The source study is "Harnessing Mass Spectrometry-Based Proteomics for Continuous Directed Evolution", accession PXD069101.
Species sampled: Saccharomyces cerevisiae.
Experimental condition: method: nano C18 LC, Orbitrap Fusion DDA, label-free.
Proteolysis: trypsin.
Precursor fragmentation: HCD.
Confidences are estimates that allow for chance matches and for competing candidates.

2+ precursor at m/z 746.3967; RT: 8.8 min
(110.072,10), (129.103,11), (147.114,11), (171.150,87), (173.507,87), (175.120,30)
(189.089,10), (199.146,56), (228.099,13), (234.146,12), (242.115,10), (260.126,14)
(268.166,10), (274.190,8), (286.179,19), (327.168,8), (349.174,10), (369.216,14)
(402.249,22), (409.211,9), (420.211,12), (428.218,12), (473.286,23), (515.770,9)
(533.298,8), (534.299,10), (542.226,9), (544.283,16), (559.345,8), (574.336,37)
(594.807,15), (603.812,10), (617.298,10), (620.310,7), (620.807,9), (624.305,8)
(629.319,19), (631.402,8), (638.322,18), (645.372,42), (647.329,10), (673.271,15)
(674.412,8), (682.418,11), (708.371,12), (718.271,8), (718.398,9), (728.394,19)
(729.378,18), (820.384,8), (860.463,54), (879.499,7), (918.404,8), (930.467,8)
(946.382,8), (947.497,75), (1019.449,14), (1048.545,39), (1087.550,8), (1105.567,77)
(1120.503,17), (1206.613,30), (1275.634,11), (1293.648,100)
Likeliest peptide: VVSTGTSNTATAGAVR (99%)
Modifications: none
Theoretical neutral mass: 1490.7689 Da
Error: +6.7 ppm
Explained intensity: 66%
Backbone bonds with an ion: 12 of 15
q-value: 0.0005
Protein: Mitochondrial genome maintenance protein MGM101 (MGM101, P32787)
Location: 23-38
Protein's organism: Saccharomyces cerevisiae
Marked peaks: y1 +R 175.120, y2 +V 274.190, y4 +GA 402.249, y5 +A 473.286, y6 +T 574.336, y7 +A 645.372, y9 +NT 860.463, y10 +S 947.497, y11 +T 1048.545, y12 +G 1105.567, y13 +T 1206.613, y13 2+ 603.812, y14 +S 1293.648, y14 2+ 647.329, b2 +VV 199.146, b3 +S 286.179, y10-NH3 930.467, y11-H2O 2+ 515.770, y12-H2O 1087.550, y12-H2O 2+ 544.283, y13-H2O 2+ 594.807, y14-H2O 1275.634, y14-H2O 2+ 638.322, b3-H2O 268.166, b4-H2O 369.216, a2 171.150, int ST 189.089, int TGT-H2O 242.115, int TGT 260.126